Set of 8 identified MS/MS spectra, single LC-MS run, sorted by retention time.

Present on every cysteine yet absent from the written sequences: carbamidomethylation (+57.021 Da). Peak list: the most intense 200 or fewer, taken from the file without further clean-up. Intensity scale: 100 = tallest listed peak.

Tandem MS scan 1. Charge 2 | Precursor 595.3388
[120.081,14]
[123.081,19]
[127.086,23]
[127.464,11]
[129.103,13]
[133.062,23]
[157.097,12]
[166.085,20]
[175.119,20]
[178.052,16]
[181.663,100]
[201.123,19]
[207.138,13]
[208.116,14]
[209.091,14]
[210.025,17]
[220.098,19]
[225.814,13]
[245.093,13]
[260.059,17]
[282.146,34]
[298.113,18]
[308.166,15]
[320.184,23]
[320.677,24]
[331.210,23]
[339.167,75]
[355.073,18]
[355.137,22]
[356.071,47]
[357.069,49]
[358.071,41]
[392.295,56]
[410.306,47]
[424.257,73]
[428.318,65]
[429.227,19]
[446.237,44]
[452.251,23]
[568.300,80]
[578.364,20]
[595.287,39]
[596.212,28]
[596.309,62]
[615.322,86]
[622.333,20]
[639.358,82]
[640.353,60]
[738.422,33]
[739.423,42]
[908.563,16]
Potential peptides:
- [Gln->pyro-Glu]-QAVGIVPPNGVR (99%)
Chemical formula: C53H88N16O15 | Protein: Uncharacterized protein Rv2411c (Rv2411c, P9WLA9)
Marked peaks:
ion	m/z
y1	175.119
b3	282.146
y6^2+	320.184
y3	331.210
b4	339.167
a5	424.257
b5	452.251
y6-NH3	622.333
y6	639.358
y7	738.422

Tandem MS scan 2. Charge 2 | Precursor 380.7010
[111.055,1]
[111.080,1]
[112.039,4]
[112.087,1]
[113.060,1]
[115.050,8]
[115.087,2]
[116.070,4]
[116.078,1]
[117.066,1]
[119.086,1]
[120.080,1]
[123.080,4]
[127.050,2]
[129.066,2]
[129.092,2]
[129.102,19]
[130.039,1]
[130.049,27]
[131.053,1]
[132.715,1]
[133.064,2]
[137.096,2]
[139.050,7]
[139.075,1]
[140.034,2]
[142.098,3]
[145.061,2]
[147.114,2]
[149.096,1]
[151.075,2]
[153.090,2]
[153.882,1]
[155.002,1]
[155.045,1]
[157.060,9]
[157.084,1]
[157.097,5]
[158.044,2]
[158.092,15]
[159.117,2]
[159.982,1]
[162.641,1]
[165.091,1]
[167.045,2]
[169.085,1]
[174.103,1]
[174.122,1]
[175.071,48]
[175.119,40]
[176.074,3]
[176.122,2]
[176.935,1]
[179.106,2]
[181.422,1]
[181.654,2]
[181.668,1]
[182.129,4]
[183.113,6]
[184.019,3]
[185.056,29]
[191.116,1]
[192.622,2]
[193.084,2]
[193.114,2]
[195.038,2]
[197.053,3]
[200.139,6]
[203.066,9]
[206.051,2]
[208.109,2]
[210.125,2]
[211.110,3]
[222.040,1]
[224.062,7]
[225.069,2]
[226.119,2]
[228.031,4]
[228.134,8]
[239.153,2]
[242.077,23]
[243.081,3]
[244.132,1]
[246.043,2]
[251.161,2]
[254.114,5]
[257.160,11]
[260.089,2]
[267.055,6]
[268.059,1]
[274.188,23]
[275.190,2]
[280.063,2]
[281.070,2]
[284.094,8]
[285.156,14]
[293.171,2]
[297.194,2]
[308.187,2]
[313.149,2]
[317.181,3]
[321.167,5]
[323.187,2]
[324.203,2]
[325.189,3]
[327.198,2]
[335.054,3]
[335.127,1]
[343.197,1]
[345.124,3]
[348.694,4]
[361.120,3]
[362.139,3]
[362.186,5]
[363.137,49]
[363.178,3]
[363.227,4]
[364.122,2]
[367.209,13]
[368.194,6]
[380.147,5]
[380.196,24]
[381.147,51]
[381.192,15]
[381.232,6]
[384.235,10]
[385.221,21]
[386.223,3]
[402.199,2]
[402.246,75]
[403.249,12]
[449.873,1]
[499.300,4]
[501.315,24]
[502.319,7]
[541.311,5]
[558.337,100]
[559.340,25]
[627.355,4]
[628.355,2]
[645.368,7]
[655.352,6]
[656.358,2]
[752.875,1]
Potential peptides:
- DSGVQVR (99%)
Chemical formula: C30H53N11O12 | Protein: Ketol-acid reductoisomerase (NADP(+)) (ilvC, P9WKJ7)
Marked peaks:
ion	m/z
immonium R-NH3	112.087
internal-SG-CO	117.066
internal-SG-H2O	127.050
internal-GV-CO	129.102
internal-SG	145.061
internal-GV	157.097
y1-NH3	158.092
a2	175.071
y1	175.119
a2 isotope	176.074
y1 isotope	176.122
b2-H2O	185.056
internal-VQ-CO	200.139
b2	203.066
internal-SGV-H2O	226.119
internal-VQ	228.134
b3-H2O	242.077
b3-H2O isotope	243.081
internal-SGV	244.132
y4^2+	251.161
y2-NH3	257.160
b3	260.089
y2	274.188
y2 isotope	275.190
internal-GVQ	285.156
y6^2+	323.187
y3-H2O	384.235
y3-NH3	385.221
y3-NH3 isotope	386.223
y3	402.246
y3 isotope	403.249
y4	501.315
y4 isotope	502.319
y5-NH3	541.311
y5	558.337
y5 isotope	559.340
y6-H2O	627.355
y6-H2O isotope	628.355
y6	645.368

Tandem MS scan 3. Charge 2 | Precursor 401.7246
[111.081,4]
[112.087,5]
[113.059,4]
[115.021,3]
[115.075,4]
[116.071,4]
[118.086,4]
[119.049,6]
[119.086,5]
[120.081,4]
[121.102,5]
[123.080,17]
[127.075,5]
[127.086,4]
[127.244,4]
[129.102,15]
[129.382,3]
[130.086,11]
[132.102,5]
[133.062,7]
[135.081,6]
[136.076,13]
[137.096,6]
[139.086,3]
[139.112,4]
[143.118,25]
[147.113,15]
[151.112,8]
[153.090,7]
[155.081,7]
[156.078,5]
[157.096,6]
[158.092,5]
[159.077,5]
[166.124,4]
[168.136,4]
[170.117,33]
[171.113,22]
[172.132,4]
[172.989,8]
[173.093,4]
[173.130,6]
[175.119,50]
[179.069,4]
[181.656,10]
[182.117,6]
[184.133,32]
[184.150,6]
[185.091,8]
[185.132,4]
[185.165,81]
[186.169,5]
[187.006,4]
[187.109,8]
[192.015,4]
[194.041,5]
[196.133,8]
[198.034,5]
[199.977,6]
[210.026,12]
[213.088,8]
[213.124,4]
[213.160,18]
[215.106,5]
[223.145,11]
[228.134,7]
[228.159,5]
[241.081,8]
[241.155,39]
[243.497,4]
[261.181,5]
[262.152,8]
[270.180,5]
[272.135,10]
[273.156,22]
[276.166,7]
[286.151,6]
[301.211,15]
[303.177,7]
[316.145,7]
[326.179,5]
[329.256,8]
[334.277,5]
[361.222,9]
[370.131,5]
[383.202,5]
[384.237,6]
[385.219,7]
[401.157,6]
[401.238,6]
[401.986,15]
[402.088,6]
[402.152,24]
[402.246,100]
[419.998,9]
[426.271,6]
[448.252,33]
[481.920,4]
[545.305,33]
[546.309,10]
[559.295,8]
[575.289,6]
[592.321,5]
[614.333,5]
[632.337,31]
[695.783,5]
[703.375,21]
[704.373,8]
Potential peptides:
- VASPSVSR (99%)
Chemical formula: C33H59N11O12 | Protein: ESX-3 secretion system protein EccC3 (eccC3, P9WNA9)
Marked peaks:
ion	m/z
immonium R-NH3	112.087
a2	143.118
y1-NH3	158.092
b2	171.113
y1	175.119
y2	262.152
y5^2+	273.156
y3	361.222
y4	448.252
y5	545.305
y5 isotope	546.309
y6-H2O	614.333
y6	632.337
y7	703.375
y7 isotope	704.373

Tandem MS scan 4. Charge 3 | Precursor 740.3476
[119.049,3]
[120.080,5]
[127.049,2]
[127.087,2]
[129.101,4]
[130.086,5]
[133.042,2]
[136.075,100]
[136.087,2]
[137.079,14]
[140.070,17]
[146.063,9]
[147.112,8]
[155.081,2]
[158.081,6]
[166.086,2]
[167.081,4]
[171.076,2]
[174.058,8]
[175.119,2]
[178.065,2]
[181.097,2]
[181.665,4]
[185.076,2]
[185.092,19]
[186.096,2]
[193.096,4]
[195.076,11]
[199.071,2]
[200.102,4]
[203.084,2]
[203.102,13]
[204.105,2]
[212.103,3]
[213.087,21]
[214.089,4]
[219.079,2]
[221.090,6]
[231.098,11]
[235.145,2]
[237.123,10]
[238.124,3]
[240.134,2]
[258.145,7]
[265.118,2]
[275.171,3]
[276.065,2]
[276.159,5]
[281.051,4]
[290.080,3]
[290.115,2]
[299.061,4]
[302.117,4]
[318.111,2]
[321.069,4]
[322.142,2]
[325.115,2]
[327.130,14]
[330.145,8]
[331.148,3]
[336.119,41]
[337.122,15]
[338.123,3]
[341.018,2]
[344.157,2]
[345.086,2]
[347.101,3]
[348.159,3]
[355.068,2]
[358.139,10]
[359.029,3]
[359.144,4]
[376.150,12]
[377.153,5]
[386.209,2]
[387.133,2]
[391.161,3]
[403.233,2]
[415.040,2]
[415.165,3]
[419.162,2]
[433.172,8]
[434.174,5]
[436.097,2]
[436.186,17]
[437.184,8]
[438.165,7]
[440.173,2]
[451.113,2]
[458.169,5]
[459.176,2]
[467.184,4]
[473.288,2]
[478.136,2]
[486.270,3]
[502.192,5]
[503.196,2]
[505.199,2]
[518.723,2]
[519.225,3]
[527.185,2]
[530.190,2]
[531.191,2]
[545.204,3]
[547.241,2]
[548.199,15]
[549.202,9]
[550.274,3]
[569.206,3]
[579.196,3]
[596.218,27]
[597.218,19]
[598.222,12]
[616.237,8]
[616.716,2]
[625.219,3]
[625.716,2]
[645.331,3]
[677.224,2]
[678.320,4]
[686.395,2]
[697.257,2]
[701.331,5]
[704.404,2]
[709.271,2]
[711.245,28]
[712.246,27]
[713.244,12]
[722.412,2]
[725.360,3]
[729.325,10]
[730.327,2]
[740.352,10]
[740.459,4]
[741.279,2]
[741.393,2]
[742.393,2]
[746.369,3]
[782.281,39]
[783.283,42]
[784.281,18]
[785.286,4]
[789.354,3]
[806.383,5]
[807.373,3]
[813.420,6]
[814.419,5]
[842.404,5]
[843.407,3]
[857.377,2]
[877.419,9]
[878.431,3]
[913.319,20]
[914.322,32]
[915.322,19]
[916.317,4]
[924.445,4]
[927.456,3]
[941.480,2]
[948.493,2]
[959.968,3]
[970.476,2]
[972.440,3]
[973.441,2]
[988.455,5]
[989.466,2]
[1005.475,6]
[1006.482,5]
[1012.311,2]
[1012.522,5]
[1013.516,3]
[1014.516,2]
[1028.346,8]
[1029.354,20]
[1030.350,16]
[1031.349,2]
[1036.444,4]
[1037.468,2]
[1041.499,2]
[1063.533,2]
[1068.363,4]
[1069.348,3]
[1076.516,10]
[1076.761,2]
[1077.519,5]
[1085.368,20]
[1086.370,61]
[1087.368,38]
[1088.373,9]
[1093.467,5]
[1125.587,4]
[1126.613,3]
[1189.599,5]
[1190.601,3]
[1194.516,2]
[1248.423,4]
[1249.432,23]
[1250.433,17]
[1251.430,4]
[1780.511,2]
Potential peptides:
- [Acetyl]-MQPGGDMSALLAQAQQM[Oxidation]QQK (90%)
Chemical formula: C90H151N27O32S3 | Protein: Nucleoid-associated protein Rv3716c (Rv3716c, P9WNR9)
Marked peaks:
ion	m/z
y1-H2O	129.101
y1-NH3	130.086
a1	146.063
y1	147.112
b1	174.058
y2-NH3	258.145
y2	275.171
b2	302.117
y3-NH3	386.209
y3	403.233
y4-CH4SO	486.270
y5	678.320
y6-NH3	789.354
y6	806.383
y7-CH4SO	813.420
y7-CH4SO isotope	814.419
y7	877.419
y8-CH4SO	941.480
y8-NH3	988.455
y8-NH3 isotope	989.466
y8	1005.475
y8 isotope	1006.482
y9-CH4SO	1012.522
y9	1076.516
y9 isotope	1077.519
y10	1189.599
y10 isotope	1190.601

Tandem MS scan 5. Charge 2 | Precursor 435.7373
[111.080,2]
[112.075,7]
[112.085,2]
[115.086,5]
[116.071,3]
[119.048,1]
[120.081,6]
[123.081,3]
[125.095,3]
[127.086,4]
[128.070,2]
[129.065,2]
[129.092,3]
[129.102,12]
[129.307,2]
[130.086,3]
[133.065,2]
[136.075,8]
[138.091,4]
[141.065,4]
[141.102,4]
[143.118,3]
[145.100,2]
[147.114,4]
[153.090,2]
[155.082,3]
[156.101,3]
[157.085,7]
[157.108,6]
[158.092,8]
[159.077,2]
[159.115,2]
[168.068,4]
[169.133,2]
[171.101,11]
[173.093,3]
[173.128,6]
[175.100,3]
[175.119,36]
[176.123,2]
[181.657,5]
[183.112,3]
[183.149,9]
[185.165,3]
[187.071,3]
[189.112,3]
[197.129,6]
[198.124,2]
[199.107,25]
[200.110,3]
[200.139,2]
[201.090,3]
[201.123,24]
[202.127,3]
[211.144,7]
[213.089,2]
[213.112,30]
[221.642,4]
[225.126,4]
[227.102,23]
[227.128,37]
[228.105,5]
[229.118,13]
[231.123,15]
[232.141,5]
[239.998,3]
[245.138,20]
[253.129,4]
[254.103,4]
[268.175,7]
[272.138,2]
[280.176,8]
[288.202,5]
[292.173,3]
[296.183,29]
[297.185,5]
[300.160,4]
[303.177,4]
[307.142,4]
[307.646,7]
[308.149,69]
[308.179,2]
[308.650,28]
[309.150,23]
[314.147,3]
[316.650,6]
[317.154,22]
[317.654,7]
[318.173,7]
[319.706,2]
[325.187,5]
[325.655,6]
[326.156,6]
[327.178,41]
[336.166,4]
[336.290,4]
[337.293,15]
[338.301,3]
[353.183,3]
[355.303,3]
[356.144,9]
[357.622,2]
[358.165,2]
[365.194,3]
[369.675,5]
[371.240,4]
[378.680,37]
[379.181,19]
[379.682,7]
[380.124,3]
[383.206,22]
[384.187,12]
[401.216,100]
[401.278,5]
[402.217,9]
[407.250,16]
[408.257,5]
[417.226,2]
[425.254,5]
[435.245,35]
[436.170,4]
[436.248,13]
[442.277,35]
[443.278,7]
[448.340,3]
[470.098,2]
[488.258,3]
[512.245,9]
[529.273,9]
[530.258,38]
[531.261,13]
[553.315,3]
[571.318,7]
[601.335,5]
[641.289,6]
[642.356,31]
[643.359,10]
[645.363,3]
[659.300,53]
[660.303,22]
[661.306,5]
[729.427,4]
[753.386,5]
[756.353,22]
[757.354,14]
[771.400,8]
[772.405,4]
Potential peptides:
- VEAEPIGR (99%)
Chemical formula: C37H63N11O13 | Protein: D-amino-acid oxidase (dao, P9WP27)
Marked peaks:
ion	m/z
immonium R-NH3	112.085
y1-H2O	157.108
y1-NH3	158.092
y1	175.119
y1 isotope	176.123
a2	201.123
a2 isotope	202.127
y4^2+	221.642
b2	229.118
y2	232.141
y4-NH3	425.254
y4	442.277
y4 isotope	443.278
y5-H2O	553.315
y5	571.318
y6	642.356
y6 isotope	643.359
y7-H2O	753.386
y7	771.400
y7 isotope	772.405

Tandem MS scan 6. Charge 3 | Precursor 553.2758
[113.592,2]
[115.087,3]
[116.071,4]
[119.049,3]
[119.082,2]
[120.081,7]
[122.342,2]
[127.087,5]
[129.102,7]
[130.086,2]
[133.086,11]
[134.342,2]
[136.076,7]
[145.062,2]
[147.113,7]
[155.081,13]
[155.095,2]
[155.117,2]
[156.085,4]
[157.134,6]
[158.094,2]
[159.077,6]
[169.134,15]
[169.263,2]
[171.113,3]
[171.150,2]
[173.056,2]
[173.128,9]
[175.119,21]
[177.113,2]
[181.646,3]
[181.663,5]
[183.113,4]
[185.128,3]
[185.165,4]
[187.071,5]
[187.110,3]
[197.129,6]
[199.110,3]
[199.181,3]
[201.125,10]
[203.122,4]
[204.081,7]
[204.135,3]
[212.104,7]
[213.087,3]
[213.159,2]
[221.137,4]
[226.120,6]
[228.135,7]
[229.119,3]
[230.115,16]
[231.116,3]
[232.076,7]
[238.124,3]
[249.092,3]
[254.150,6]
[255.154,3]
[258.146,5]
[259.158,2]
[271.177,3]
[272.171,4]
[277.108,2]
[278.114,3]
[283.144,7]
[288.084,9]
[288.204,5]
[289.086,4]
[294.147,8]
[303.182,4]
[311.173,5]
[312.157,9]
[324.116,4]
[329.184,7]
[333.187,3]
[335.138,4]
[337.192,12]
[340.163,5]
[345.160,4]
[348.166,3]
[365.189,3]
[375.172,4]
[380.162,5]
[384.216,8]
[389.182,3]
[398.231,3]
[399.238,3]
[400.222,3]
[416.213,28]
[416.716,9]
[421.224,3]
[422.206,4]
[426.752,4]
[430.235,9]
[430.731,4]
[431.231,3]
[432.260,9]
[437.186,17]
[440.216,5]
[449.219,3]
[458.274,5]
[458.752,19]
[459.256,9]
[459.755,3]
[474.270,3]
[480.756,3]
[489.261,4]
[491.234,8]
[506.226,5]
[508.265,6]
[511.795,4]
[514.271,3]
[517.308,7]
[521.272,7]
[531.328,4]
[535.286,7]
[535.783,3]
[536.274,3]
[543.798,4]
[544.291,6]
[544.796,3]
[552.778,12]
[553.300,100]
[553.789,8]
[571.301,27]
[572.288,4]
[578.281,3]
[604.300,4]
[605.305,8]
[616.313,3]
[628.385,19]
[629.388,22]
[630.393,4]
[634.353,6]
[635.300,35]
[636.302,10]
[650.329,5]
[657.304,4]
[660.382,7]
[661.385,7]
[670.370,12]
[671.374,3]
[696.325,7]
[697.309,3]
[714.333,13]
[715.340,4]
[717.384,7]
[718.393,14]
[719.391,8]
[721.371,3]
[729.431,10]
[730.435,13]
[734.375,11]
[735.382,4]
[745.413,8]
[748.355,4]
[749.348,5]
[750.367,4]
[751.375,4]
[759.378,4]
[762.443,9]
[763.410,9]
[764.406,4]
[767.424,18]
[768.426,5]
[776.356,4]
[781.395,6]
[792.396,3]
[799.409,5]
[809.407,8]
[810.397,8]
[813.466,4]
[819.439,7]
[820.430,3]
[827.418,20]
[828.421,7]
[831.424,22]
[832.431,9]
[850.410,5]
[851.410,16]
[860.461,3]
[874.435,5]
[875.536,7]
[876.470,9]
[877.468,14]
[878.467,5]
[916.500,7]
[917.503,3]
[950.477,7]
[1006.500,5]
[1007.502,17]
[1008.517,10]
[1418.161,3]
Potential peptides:
- GPGQM[Oxidation]LGGLPVGQM[Oxidation]GAR (99%)
Chemical formula: C68H116N22O22S2 | Protein: PPE family protein PPE18 (PPE18, L7N675)
Marked peaks:
ion	m/z
a2	127.087
b2	155.081
b2 isotope	156.085
y1-NH3	158.094
y1	175.119
b3	212.104
internal-LGG	228.135
internal-PVG	254.150
internal-PGQ	283.144
y3	303.182
b4	340.163
internal-M[Oxidation]LGG	375.172
y8-CH4SO^2+	384.216
y8^2+	416.213
y8^2+ isotope	416.716
y11-NH3^2+	521.272
y6-CH4SO	571.301
y5	578.281
y6	635.300
y6 isotope	636.302
b8-CH4SO	650.329
b7	657.304
y7-CH4SO	670.370
y7-CH4SO isotope	671.374
b8-H2O	696.325
b8-NH3	697.309
b8	714.333
b8 isotope	715.340
y7	734.375
y7 isotope	735.382
y8-CH4SO	767.424
y8-CH4SO isotope	768.426
y16-NH3^2+	792.396
b9-H2O	809.407
b9-NH3	810.397
b9	827.418
b9 isotope	828.421
y8	831.424
y8 isotope	832.431
b11-NH3	1006.500

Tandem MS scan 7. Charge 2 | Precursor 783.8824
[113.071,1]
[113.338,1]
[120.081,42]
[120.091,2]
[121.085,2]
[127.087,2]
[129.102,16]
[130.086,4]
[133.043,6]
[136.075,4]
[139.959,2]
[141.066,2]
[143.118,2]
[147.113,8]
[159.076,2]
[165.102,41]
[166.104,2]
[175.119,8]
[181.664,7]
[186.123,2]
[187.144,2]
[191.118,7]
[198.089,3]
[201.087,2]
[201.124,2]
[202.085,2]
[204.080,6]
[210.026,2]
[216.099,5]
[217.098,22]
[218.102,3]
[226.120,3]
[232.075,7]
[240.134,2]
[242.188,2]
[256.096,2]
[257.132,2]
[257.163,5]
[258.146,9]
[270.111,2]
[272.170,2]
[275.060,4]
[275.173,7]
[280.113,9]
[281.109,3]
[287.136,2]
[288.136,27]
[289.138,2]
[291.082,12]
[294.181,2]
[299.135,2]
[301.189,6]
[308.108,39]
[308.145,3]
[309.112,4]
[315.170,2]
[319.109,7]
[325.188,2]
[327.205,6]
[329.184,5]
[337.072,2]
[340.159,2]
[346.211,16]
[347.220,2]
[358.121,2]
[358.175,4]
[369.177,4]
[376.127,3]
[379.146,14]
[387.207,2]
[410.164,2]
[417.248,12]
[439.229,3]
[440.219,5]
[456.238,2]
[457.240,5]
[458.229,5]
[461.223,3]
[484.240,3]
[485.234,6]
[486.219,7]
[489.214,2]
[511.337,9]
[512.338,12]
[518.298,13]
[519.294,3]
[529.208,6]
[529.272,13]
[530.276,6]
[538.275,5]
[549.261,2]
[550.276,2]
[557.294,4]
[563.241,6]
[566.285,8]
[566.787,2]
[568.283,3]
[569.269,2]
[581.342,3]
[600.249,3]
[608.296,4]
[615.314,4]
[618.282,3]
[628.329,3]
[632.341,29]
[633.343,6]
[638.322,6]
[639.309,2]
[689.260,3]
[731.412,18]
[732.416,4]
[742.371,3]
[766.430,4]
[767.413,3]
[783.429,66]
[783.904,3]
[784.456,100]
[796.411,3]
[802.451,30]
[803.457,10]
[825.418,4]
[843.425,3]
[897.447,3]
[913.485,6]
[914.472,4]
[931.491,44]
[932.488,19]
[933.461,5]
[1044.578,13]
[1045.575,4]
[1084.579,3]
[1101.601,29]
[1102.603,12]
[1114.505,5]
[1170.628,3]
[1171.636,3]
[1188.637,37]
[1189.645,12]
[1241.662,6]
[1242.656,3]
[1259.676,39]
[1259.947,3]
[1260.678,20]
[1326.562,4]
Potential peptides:
- FCASGLEAVNTAAQK (99%)
Chemical formula: C66H107N19O23S | Protein: Putative acyltransferase Rv0859 (fadA, O53871)
Marked peaks:
ion	m/z
immonium F	120.081
immonium F isotope	121.085
y1-H2O	129.102
y1-NH3	130.086
immonium C(cam)	133.043
y1	147.113
internal-NT-H2O	198.089
internal-EA	201.087
internal-CA-CO	204.080
internal-NT	216.099
internal-CA	232.075
y2-H2O	257.163
y2-NH3	258.146
y2	275.173
a2	280.113
internal-NTA	287.136
b2	308.108
b2 isotope	309.112
internal-VNT	315.170
internal-CAS	319.109
y3-NH3	329.184
y3	346.211
internal-NTAA	358.175
b3	379.146
y4	417.248
y9-H2O^2+	457.240
y5	518.298
y6-NH3	615.314
b6-H2O	618.282
y6	632.341
y6 isotope	633.343
y7	731.412
y7 isotope	732.416
y8	802.451
y8 isotope	803.457
y9-H2O	913.485
y9-NH3	914.472
y9	931.491
y9 isotope	932.488
y10	1044.578
y10 isotope	1045.575
y11-NH3	1084.579
y11	1101.601
y11 isotope	1102.603
y12-H2O	1170.628
y12-H2O isotope	1171.636
y12	1188.637
y12 isotope	1189.645
y13-H2O	1241.662
y13-H2O isotope	1242.656
y13	1259.676
y13 isotope	1260.678

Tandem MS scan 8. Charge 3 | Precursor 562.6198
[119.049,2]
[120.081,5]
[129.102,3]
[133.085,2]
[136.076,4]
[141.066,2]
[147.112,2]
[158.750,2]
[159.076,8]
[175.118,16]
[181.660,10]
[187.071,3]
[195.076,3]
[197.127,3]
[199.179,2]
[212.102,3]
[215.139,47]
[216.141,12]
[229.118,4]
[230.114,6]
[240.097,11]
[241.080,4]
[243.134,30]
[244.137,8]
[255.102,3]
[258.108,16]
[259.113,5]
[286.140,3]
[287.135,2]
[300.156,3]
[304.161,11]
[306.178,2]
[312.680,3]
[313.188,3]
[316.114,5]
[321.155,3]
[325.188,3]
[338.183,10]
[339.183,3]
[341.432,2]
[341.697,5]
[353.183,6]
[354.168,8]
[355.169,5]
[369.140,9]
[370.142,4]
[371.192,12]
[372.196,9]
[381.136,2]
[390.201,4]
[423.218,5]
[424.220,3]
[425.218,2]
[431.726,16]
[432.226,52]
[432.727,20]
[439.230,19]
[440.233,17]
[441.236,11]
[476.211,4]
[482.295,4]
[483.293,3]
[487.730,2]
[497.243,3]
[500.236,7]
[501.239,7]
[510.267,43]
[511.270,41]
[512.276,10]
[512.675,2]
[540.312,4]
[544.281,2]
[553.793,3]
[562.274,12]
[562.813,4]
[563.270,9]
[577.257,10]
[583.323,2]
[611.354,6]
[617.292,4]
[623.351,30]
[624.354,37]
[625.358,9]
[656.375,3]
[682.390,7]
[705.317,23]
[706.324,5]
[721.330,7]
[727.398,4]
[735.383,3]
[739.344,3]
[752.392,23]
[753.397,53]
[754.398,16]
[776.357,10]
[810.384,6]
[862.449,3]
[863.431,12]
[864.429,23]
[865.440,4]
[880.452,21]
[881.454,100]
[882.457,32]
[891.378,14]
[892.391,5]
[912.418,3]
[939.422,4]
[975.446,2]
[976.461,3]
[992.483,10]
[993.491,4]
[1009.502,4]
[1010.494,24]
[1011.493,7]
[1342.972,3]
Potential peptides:
- QAAVAVAALDAGATGDER (90%)
Chemical formula: C69H116N22O27 | Protein: Broad-specificity linear acyl-CoA dehydrogenase FadE5 (fadE5, O53666)
Marked peaks:
ion	m/z
y1	175.118
y2-NH3	287.135
y2	304.161
b4-NH3	353.183
y4	476.211
b6	540.312
y5	577.257
b7	611.354
b8	682.390
y7	705.317
y7 isotope	706.324
y8	776.357
y9	891.378
Another precursor seems to contribute: LEQEIATYR, 2+, precursor 561.79. Ions: b2 243.134, y2 338.183, b3 371.192, y3 439.230, b4 500.236, y4 510.267, y5 623.351, y6 752.392, y7 880.452, y8 1009.502

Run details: In terms of species, the sample is from Mycobacterium tuberculosis H37Rv. Peptides were generated by digestion with trypsin. Which instrument? Orbitrap Eclipse.